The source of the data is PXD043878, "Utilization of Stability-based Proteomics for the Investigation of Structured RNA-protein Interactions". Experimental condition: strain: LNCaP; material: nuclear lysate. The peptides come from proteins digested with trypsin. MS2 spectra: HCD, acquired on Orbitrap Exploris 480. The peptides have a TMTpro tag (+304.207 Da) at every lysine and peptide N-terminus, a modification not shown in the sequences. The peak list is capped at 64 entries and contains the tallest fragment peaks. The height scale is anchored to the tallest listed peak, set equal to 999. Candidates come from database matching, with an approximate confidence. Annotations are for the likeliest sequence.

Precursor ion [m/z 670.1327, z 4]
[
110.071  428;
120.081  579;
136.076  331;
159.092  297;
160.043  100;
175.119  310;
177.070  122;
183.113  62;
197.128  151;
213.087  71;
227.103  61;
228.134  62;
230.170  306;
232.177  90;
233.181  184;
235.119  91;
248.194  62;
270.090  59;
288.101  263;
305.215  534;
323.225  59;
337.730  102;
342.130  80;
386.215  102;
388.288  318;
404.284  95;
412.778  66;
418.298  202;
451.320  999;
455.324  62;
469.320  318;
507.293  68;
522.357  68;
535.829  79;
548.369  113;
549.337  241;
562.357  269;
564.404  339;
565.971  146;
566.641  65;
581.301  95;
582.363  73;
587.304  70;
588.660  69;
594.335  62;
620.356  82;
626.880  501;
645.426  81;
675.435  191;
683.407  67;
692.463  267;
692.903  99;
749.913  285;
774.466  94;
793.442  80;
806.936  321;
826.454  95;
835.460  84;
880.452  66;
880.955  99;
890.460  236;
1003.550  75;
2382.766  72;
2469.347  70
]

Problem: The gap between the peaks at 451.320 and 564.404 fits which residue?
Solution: The residue mass of leucine or isoleucine (L/I) is 113.084, which matches the gap of 113.084.

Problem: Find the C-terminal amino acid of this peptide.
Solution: K = lysine.

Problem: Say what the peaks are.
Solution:
ion	m/z
y(1) +K	451.32
y(2) +I	564.40
y(3) +Q	692.46
b(2) 2+ +SK	412.78
b(3) 2+ +L	469.32
b(4) 2+ +W	562.36
b(5) 2+ +E	626.88
b(7) 2+ +MD	749.91
b(8) 2+ +N	806.94
b(9) 2+ +M[Oxidation]	880.45
y(3)-NH3	675.44
imm(W)	159.09
intact tag	305.22
b(9) 2+ 13C	880.96

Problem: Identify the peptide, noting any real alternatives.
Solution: SKLWEMDNM[Oxidation]LIQIK (confidence 0.99)

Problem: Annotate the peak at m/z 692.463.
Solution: m/z 692.463 is identified as y(3), representing the last 3 residues (QIK), charge 1+.

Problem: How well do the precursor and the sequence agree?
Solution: Computed m/z 670.1364, giving -5.5 ppm error.

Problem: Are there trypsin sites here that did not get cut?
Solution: 1 missed, following K2.

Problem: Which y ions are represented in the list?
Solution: y1, y2 and y3.